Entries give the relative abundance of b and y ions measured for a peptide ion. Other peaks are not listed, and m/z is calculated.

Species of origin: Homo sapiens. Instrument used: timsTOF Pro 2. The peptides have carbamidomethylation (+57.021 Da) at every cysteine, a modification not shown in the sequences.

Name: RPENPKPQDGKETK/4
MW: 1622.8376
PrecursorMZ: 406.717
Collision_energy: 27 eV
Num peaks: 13
248.160 64 y2
383.204 75 b3
451.733 61 y8^2
497.247 100 b4
505.298 60 y4
515.780 83 y9^2
562.320 13 y5
564.306 65 y10^2
594.299 57 b5
677.346 86 y6
722.394 97 b6
805.405 34 y7
902.458 14 y8

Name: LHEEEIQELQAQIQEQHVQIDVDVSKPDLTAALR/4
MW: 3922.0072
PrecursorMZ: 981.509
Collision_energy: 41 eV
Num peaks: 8
380.193 20 b3
428.748 54 y8^2
492.795 100 y9^2
625.307 70 b10^2
638.278 80 b5
644.409 64 y6
751.362 38 b6
856.489 48 y8

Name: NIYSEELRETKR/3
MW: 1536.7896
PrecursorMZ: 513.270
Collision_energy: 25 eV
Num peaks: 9
303.214 10 y2
345.206 10 y5^2
401.748 28 y6^2
466.270 6 y7^2
530.791 18 y8^2
574.307 55 y9^2
655.839 100 y10^2
712.381 46 y11^2
931.532 10 y7

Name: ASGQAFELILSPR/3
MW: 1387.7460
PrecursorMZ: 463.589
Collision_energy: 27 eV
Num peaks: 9
272.172 43 y2
359.204 100 y3
415.194 25 b5
472.288 64 y4
585.372 39 y5
691.305 14 b7
698.456 75 y6
827.499 10 y7
974.567 24 y8

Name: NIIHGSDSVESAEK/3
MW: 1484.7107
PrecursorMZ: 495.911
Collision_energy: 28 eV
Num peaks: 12
347.193 100 y3
369.182 59 b7^2
434.225 43 y4
478.277 57 b4
563.267 52 y5
573.257 34 y11^2
629.799 11 y12^2
662.336 33 y6
824.390 67 b8
951.427 29 y9
1008.448 49 y10
1145.507 9 y11

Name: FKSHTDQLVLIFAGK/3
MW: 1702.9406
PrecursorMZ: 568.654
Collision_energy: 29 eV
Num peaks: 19
275.171 32 y3
374.242 17 y7^2
422.240 43 y4
422.701 48 b7^2
479.243 49 b8^2
500.262 33 b4
528.777 39 b9^2
535.324 63 y5
585.319 46 b10^2
648.408 46 y6
714.896 20 y13^2
715.396 36 b12^2
716.336 7 b6
747.476 100 y7
844.395 30 b7
860.560 9 y8
957.479 17 b8
1056.547 17 b9
1103.646 49 y10

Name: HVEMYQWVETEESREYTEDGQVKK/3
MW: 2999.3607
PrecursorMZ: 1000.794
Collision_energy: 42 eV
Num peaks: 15
237.135 40 b2
366.177 90 b3
374.276 38 y3
497.218 90 b4
559.356 67 y5
674.383 100 y6
720.360 65 y12^2
784.881 73 y13^2
788.340 22 b6
899.926 82 y15^2
1250.024 18 b20^2
1252.582 38 y20^2
1318.103 22 y21^2
1363.587 18 b22^2
1382.624 18 y22^2